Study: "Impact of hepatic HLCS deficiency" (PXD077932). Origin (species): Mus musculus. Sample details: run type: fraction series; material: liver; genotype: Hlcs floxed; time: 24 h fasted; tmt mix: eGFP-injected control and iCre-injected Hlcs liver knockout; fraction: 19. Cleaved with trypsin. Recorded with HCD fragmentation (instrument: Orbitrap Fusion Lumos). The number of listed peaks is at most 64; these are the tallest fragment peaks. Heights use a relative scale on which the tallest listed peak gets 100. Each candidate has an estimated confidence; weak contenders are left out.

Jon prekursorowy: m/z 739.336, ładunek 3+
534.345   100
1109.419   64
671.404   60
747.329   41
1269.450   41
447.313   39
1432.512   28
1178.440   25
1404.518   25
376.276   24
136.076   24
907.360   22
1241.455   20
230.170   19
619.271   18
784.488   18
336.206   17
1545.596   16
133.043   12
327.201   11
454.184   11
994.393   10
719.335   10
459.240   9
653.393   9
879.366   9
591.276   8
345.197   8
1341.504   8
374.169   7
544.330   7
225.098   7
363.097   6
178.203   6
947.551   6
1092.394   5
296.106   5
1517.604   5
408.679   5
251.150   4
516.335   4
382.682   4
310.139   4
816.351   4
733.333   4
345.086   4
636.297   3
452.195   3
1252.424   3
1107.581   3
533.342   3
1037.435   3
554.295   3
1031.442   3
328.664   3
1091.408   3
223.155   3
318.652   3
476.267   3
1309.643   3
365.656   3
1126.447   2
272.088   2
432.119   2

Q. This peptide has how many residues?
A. It has 14 residues.

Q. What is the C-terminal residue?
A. K (lysine).

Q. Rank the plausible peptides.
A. {"(+229.16)-DNC(+57.02)QC(+57.02)SDC(+57.02)YLHSAK(+229.16)": "confident, 99%"}

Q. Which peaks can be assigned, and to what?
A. immonium C(cam) 133.043, immonium Y 136.076, internal LH-28 223.155, internal HS 225.098, whole tag 230.170, internal LH 251.150, y4-18^2 327.201, y4^2 336.206, internal C(+57.02)SD-18 345.086, b1 345.197, internal C(+57.02)SD 363.097, y1 376.276, y2 447.313, b2 459.240, y3-18 516.335, y3 534.345, y7^2 554.295, a3 591.276, b3 619.271, y4-18 653.393, y4 671.404, a4 719.335, precursor-18^3 733.333, b4 747.329, y5 784.488, a5 879.366, b5 907.360, y6 947.551, b6 994.393, b7-18 1091.408, b7-17 1092.394, y7 1107.581, b7 1109.419, a8 1241.455, b8-17 1252.424, b8 1269.450, y9 1309.643, a9 1404.518, b9 1432.512, a10 1517.604, b10 1545.596